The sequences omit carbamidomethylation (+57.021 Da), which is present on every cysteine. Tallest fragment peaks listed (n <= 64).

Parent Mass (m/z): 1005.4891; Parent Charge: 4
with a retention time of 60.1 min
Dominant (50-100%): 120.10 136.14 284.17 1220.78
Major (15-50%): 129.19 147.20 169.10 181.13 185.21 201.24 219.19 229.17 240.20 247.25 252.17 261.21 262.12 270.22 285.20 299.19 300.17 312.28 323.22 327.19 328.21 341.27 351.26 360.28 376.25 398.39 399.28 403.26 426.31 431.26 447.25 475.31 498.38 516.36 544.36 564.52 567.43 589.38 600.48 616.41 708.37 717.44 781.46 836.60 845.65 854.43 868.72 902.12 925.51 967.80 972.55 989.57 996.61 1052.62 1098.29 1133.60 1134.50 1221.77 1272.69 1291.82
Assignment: VGGIVANNTYPADFIYQNM[Oxidation]MIESNIIHAAHQNDVNK isolated at M+1 - 55%; alternatively VGGIVANNTYPADFIYQNMM[Oxidation]IESNIIHAAHQNDVNK isolated at M+1 - 30%; alternatively VGGIVANNTYPADFIYQNM[Oxidation]MIESN[Deamidated]IIHAAHQNDVNK - 10%
From protein: GDP-L-fucose synthase (fcl, P32055)
Residues: 66-101
Organism: Escherichia coli
Ion assignments (first sequence): 147.20 y1 | 261.21 y2 | 360.28 y3 | 475.31 y4 | 589.38 y5 | 717.44 y6 | 854.43 y7 | 925.51 y8 | 996.61 y9 | 1133.60 y10 | 567.43 y10++ | 845.65 y15++ | 902.12 y16++ | 967.80 y17++ | 1098.29 y19++ | 327.19 b4 | 426.31 b5 | 989.57 b10 | 1272.69 b13 | 708.37 b8-NH3 | 129.19 a2 or y1-H2O | 120.10 imm(F) | 136.14 imm(Y) | 1134.50 y10 isotope

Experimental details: Sample species: Escherichia coli. Sample conditions: material: cell pellet; medium: Mueller-Hinton II broth; time: overnight culture. The protease used was trypsin. Recorded with HCD fragmentation (instrument: Orbitrap Fusion Lumos). The fragment scans are low resolution (about ±0.5 m/z).